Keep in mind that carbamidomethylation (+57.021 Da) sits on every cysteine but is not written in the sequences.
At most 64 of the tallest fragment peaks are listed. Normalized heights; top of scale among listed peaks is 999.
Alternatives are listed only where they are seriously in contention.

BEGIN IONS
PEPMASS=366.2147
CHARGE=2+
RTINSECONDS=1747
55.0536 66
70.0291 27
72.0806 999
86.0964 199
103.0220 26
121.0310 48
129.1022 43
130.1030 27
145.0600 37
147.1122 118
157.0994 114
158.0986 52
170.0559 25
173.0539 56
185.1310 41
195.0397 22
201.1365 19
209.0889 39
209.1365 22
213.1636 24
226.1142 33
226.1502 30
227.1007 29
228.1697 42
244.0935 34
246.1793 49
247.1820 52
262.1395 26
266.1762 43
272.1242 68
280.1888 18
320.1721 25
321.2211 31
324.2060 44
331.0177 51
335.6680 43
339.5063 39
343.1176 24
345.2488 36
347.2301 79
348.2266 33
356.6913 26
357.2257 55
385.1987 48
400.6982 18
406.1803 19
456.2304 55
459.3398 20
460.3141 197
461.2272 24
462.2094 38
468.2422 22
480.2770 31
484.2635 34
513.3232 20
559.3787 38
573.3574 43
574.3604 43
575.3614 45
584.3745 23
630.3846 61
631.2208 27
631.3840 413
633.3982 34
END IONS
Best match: DGVLTVK 0.90
Molecular formula: C32H58N8O11; Calculated mass: 730.4225 Da; Mass error: -10.5 ppm; Explained intensity: 47%; From protein: SHSP domain-containing protein (L484_003775, W9RBL0); Measured neutral mass: 730.415 Da; Stretches of unproven order: D1-G2
Peak labels: immonium V at 72.0806; immonium L/I at 86.0964; y1-H2O at 129.1022; a2 at 145.0600; y1 at 147.1122; b2 at 173.0539; y2-H2O at 228.1697; y2 at 246.1793; b3 at 272.1242; y5++ at 280.1888; y3 at 347.2301; y4 at 460.3141; b5-H2O at 468.2422; y5 at 559.3787

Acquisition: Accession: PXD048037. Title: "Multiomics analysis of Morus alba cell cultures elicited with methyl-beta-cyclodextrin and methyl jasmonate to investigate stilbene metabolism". Sample from Morus alba. Recorded for this sample: material: suspension culture cells; extract: total protein, phenol extraction, tryptic digest. The sample was digested using trypsin. Instrument and fragmentation method: 6550 iFunnel Q-TOF LC/MS, CID.